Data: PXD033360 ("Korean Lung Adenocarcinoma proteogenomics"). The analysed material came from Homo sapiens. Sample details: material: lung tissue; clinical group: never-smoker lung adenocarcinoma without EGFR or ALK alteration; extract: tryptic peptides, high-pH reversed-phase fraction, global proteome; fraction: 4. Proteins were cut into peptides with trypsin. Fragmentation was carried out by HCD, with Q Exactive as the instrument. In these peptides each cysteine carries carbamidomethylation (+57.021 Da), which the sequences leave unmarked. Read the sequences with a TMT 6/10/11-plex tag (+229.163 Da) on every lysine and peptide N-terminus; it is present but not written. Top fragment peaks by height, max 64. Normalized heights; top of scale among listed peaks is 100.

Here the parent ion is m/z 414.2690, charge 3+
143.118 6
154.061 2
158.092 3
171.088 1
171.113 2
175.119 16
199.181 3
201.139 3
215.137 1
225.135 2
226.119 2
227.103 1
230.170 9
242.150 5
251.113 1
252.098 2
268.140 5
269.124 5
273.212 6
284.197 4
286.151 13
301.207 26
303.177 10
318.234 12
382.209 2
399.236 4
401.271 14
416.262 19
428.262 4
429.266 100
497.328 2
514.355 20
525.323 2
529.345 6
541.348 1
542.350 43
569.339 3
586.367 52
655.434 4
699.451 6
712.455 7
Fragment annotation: y1 +R = 175.119 | y2 +Q = 303.177 | y3 +I = 416.262 | y4 +L = 529.345 | y5 +G = 586.367 | y6 +L = 699.451 | b1 +A = 301.207 | b2 +Q = 429.266 | b3 +L = 542.350 | b4 +L = 655.434 | b5 +G = 712.455 | y1-NH3 = 158.092 | y2-NH3 = 286.151 | y3-NH3 = 399.236 | y5-NH3 = 569.339 | b3-NH3 = 525.323 | a1 = 273.212 | a2 = 401.271 | a3 = 514.355 | internal-LG-CO = 143.118 | internal-LG = 171.113 | internal-QL = 242.150 | internal-LLG = 284.197 | cleaved tag = 230.170
Candidates, best first: {"AQLLGLIQR": 0.99}
Chemical formula: C53[13C]4H102N15[15N]O14
Monoisotopic mass: 1239.7866 Da
Precursor mass error: -1.1 ppm
Matched intensity: 88%
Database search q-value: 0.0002
Protein match: GTPase IMAP family member 4 (GIMAP4, Q9NUV9)
Taxon: Homo sapiens
Measured neutral mass: 1239.785 Da
Order not fixed by the main ion series: none